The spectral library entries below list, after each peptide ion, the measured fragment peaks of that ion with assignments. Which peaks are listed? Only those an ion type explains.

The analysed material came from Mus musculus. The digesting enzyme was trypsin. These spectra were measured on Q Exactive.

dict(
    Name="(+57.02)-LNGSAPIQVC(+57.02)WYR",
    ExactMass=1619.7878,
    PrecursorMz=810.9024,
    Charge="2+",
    ms2=[(136.076,2,"immonium Y"),(143.118,39,"a1"),(175.119,3,"y1"),(285.156,15,"b2"),(339.203,3,"internal PIQ"),(342.178,13,"b3"),(411.199,12,"b4-H2O"),(429.211,3,"b4"),(482.236,5,"b5-H2O"),(561.282,4,"y8^2"),(684.292,4,"y4"),(783.361,4,"y5"),(911.421,15,"y6"),(1024.501,5,"y7"),(1121.559,100,"y8"),(1192.600,12,"y9"),(1279.625,10,"y10"),(1336.648,30,"y11"),(1450.684,11,"y12")]
)
Probability: 0.85